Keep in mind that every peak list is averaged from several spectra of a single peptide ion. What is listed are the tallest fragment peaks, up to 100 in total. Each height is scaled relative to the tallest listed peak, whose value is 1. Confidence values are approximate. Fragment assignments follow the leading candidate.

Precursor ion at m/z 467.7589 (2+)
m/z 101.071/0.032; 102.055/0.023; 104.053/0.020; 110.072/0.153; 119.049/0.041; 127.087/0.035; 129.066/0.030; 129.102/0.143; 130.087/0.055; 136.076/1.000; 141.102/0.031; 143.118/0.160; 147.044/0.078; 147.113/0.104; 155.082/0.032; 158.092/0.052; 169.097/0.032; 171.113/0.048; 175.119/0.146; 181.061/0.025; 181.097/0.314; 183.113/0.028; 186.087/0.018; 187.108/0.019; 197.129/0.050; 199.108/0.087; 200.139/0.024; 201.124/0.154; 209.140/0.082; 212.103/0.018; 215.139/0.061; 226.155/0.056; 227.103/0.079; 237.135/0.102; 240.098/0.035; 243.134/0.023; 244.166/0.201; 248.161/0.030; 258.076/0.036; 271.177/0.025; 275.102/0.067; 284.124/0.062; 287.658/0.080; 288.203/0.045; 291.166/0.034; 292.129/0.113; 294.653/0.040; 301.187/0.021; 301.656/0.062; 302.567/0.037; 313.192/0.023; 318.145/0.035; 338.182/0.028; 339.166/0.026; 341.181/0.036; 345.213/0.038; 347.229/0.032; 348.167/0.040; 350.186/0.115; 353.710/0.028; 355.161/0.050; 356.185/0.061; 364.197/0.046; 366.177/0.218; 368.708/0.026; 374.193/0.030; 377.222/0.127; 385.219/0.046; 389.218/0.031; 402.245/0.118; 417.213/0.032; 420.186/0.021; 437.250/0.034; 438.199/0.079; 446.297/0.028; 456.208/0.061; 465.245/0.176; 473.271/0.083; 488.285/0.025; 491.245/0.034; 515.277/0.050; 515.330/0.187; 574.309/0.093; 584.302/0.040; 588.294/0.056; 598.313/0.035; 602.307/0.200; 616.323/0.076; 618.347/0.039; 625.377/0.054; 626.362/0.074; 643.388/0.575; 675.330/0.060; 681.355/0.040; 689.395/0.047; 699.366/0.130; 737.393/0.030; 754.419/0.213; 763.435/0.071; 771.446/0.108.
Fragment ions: [(175.119, "y1 +R"), (288.203, "y2 +L"), (402.245, "y3 +N"), (515.330, "y4 +I"), (643.388, "y5 +Q"), (771.446, "y6 +Q"), (292.129, "b2 +YQ"), (420.186, "b3 +Q"), (158.092, "y1-17"), (271.177, "y2-17"), (385.219, "y3-17"), (626.362, "y5-17"), (754.419, "y6-17"), (275.102, "b2-17"), (101.071, "Q immonium"), (136.076, "Y immonium")]
Matches:
* YQQINLR (confidence 99%)
Formula: C41H67N13O12
From protein: Phosphomannomutase (manB, P24175)
Protein positions: 146-152

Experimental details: The sample comes from Escherichia coli. Fragmentation type: HCD.